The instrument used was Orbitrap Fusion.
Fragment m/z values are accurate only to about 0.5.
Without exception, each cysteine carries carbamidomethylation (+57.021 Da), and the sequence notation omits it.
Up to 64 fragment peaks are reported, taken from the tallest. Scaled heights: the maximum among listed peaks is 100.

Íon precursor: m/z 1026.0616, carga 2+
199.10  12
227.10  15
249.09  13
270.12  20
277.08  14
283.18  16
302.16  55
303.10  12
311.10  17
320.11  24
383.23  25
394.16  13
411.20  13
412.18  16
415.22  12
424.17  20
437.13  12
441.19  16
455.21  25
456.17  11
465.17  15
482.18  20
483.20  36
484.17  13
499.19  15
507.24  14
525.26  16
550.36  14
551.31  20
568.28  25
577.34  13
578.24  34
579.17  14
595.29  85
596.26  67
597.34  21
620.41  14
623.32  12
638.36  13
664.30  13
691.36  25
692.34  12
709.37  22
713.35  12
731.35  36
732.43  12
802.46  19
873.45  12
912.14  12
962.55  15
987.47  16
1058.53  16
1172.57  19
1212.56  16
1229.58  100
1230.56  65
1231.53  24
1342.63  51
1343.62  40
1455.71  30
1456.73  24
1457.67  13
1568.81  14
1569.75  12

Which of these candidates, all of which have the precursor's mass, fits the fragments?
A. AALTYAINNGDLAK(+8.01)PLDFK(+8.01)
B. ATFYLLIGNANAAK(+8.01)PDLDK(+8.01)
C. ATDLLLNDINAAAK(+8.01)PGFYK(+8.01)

ATFYLLIGNANAAK(+8.01)PDLDK(+8.01), labeled B. Matched b and y ions stand at 3 for A, 17 for B and 2 for C.

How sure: high
Matched peaks: 270.12 is y2; 302.16 is b3-18; 320.11 is b3; 383.23 is y3; 455.21 is a4; 465.17 is b4-18; 483.20 is b4; 484.17 is b4 M+1; 568.28 is a5; 577.34 is y5-18; 578.24 is b5-18; 579.17 is b5-18 M+1; 595.29 is y5; 691.36 is b6-18; 692.34 is b6-18 M+1; 709.37 is b6; 713.35 is y6-18; 731.35 is y6; 732.43 is y6 M+1; 802.46 is y7; 873.45 is y8; 987.47 is y9; 1058.53 is y10; 1172.57 is y11; 1212.56 is y12-17; 1229.58 is y12; 1230.56 is y12 M+1; 1342.63 is y13; 1343.62 is y13 M+1; 1455.71 is y14; 1568.81 is y15; 1569.75 is y15 M+1